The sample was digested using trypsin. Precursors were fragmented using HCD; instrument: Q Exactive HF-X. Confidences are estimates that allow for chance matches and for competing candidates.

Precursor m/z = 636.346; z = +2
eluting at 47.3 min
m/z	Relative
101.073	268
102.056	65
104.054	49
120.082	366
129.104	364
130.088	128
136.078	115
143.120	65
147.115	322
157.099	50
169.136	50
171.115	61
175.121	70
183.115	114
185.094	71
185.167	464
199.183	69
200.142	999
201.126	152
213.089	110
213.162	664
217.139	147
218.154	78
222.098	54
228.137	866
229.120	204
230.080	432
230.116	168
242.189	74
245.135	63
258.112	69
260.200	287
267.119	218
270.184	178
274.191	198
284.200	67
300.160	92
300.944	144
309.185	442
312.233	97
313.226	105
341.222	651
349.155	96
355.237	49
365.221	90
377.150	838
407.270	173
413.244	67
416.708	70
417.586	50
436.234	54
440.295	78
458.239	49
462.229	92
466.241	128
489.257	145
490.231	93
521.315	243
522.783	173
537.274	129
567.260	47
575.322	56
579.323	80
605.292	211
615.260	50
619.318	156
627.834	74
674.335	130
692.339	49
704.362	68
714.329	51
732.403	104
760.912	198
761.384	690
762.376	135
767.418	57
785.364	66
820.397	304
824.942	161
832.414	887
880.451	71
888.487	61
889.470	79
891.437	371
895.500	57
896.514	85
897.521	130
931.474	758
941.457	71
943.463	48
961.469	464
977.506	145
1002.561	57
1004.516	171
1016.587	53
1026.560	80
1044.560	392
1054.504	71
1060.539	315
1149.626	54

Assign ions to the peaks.
y1	147.115
y2	218.154
y3	365.221
y5	537.274
y6	674.335
y8++	416.708
y9	931.474
y9++	466.241
y10	1044.560
y10++	522.783
y11++	579.323
b2	228.137
b3	341.222
b4	440.295
y1-H2O	129.104
y1-NH3	130.088
y2-NH3	201.126
b9-H2O	889.470
a2	200.142
a3	313.226
prec-NH3++	627.834
IVA internal	284.200
imm. F	120.082

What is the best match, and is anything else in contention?
NLIVASHGDFAK
Probability correct: 99%
Alternatives: n/a